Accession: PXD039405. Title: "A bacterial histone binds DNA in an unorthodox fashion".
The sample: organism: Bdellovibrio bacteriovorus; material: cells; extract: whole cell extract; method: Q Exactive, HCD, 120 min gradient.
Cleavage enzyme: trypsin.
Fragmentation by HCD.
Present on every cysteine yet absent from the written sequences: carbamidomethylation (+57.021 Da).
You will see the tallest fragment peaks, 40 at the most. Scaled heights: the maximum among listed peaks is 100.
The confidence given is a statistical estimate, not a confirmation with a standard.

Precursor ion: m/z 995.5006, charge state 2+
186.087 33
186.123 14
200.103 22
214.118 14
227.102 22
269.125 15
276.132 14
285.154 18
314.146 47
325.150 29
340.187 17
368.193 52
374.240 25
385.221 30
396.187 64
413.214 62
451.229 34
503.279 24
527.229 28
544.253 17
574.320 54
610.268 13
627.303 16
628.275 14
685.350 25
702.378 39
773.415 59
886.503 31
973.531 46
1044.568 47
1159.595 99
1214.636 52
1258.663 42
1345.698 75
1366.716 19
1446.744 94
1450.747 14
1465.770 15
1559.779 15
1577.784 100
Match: GAANVMTSVDASLAQAENLK
How sure: 0.99
PTMs: none
Monoisotopic mass: 1988.9837 Da
Mass error: +1.5 ppm
Matched intensity: 78%
Backbone bonds with an ion: 15 of 19
From protein: Uncharacterized protein (B9G79_14770, A0A1Z3NBB9)
Precursor neutral mass: 1988.987 Da
Stretches of unproven order: G1-A3, N18-K20
Peak identities: AN internal at 186.087; NV-CO internal at 186.123; b3 at 200.103; NV internal at 214.118; ANV internal at 285.154; b4 at 314.146; y3 at 374.240; a5 at 385.221; b5-NH3 at 396.187; b5 at 413.214; y4 at 503.279; b6-NH3 at 527.229; b6 at 544.253; y5 at 574.320; b7-NH3 at 628.275; y6-NH3 at 685.350; y6 at 702.378; y7 at 773.415; y8 at 886.503; y9 at 973.531; y10 at 1044.568; y11 at 1159.595; y12 at 1258.663; y13 at 1345.698; y14 at 1446.744; y15-H2O at 1559.779; y15 at 1577.784